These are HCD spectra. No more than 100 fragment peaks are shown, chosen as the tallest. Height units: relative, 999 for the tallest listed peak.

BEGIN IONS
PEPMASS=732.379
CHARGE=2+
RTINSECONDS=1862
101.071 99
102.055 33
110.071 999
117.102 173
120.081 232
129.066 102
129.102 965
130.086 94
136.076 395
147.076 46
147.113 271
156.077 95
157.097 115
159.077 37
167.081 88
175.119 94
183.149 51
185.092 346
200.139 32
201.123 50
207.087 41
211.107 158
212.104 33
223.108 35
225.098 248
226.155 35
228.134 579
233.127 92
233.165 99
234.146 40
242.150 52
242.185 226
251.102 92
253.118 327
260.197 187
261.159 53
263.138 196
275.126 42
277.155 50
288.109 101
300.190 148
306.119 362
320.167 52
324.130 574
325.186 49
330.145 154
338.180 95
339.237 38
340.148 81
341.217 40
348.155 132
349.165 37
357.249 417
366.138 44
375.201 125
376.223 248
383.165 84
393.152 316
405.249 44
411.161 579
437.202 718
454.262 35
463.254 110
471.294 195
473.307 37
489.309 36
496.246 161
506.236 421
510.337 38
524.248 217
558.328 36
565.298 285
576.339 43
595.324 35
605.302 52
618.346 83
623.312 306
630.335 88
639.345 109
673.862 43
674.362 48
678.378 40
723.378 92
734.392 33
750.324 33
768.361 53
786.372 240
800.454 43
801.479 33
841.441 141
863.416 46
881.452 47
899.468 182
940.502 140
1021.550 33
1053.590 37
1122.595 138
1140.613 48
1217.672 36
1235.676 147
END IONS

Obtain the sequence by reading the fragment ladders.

The precursor at m/z 732.379, charge 2+, has a neutral mass of 1462.743 Da.

y series read C-terminus first; origin at water plus a proton (19.018):
y2 253.118: +234.100 = possibly A + Y, or F + S, or H + P
y3 340.148: +87.030 = S
y4 437.202: +97.054 = P
y5 565.298: +128.096 = K
y6 678.378: +113.080 = L/I
y7 841.441: +163.063 = Y
y8 940.502: +99.061 = V
y9 1053.590: +113.088 = L/I
y10 1140.613: +87.023 = S
Step from the final y ion to the whole peptide (MH+): 323.14 = possibly H + W

We read the b series from the N-terminus, starting from a proton (1.007):
b ion 324.130: +323.123 = possibly H + W
b ion 411.161: +87.031 = S
b ion 524.248: +113.087 = L/I
b ion 623.312: +99.064 = V
b ion 786.372: +163.060 = Y
b ion 899.468: +113.096 = L/I

The steps fix <323.123>SLVYLKPS<234.100>, where a mass stands for residues that they leave open. L stands for leucine or isoleucine, which have the same mass.

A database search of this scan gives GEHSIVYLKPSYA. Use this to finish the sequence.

GEH weighs 323.123, for the gap of 323.123.
YA weighs 234.100, for the gap of 234.100.
Peptide mass: 1462.746 Da (calculated).

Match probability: 99%
Matched peaks:
Imm-H 110.07
y(4) 437.20
b(4) 411.16
b(3) 324.13
b(5)-H2O 506.24
Imm-Y 136.08
b(3)-H2O 306.12
int(PS) 185.09
y(2) 253.12
b(4)-H2O 393.15
b(6) 623.31
y(5) 565.30
int(HS) 225.10
int(IVY) 376.22
b(7) 786.37
int(LK) 242.19
b(5) 524.25
int(VY) 263.14
b(8) 899.47
a(5) 496.25
int(PSY-H2O) 330.15
int(SIV) 300.19
y(7) 841.44
y(8) 940.50
int(PSY) 348.16
int(PS-CO) 157.10
int(SIVY) 463.25
y(11) 2+ 639.35
int(HSI) 338.18
p-H2O 2+ 723.38
int(SY) 251.10
y(11)-H2O 2+ 630.34
int(PS-H2O) 167.08
a(4) 383.17
y(3) 340.15
b(7)-H2O 768.36
b(6)-H2O 605.30
int(SI) 201.12
int(YL) 277.16
y(10) 1140.61
b(8)-H2O 881.45
int(YLK) 405.25
int(HS-H2O) 207.09
y(6) 678.38
int(LKP) 339.24
a(2) 159.08
y(9) 1053.59
int(KP) 226.16
int(SY-CO) 223.11
Imm-E 102.06